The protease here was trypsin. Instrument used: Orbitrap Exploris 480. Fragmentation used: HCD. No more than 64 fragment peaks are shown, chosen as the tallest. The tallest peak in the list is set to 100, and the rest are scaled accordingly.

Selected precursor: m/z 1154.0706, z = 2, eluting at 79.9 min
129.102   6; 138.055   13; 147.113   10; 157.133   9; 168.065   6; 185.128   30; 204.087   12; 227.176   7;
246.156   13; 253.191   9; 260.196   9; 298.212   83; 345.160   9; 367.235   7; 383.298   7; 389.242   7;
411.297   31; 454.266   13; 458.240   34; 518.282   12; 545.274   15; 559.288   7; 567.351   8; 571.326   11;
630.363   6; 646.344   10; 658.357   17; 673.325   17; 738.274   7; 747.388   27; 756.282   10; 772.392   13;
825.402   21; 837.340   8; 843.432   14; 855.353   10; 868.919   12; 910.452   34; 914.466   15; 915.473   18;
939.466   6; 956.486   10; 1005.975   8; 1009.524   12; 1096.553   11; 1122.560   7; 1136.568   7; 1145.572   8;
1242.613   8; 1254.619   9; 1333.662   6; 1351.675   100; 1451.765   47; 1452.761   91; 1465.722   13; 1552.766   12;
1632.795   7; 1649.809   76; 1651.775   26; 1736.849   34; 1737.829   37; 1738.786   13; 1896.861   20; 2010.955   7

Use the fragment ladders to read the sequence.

The neutral mass of the precursor (m/z 1154.0706, 2+) is 2306.127 Da.

y ladder from the C-terminus, baseline water + proton = 19.018:
y1 147.113: +128.095 = K
y2 260.196: +113.083 = L/I
y3 389.242: +129.046 = E
y4 518.282: +129.040 = E
y5 646.344: +128.062 = Q
y6 747.388: +101.044 = T
y7 910.452: +163.064 = Y
y8 1009.524: +99.072 = V
y9 1096.553: +87.029 = S
y11 1254.619: +158.066 = a gap that fits A + S, or G + T (order open)
y12 1351.675: +97.056 = P
y13 1465.722: +114.047 = N
y14 1552.766: +87.044 = S
y15 1649.809: +97.043 = P
y16 1736.849: +87.040 = S
y17 1896.861: +160.012 = C(+57.02)
Step from the last y ion to MH+: 410.27 = an unread stretch

b series (read from the N-terminus; start 1.007, a proton):
b2 185.128: +184.121 = a gap that fits A + L/I (order open)
b3 298.212: +113.084 = L/I
b4 411.297: +113.085 = L/I
b5 571.326: +160.029 = C(+57.02)
b6 658.357: +87.031 = S
b? 956.486: +298.129 = an unread stretch

Result: <184.121>LLC[+57.0215]SPSNP<158.066>SVYTQEELK, incomplete where a mass is shown. Any L could be I.

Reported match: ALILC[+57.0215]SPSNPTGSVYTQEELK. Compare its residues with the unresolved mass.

- AL: calculated 184.121, observed 184.121
- TG: calculated 158.069, observed 158.066
Whole peptide: calculated 2306.146 Da, measured 2306.127.

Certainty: 90%
Matched peaks:
129.102  y1-18
147.113  y1
157.133  a2
185.128  b2
227.176  internal LI
260.196  y2
298.212  b3
383.298  a4
389.242  y3
411.297  b4
518.282  y4
571.326  b5
630.363  a6
646.344  y5
658.357  b6
747.388  y6
825.402  y15^2
868.919  y16^2
910.452  y7
939.466  b9-17
956.486  b9
1009.524  y8
1096.553  y9
1136.568  b11-18
1145.572  precursor-17^2
1254.619  y11
1333.662  y12-18
1351.675  y12
1465.722  y13
1552.766  y14
1649.809  y15
1736.849  y16
1896.861  y17
Probably co-isolated: VDSYGSM[+15.9949]VPINNVAAVNTPDAR, 2+, precursor 1153.56. Ions: y2 246.156, y6 673.325, b7 756.282, y7 772.392, y8 843.432, b8 855.353, y9 914.466, y14 1451.765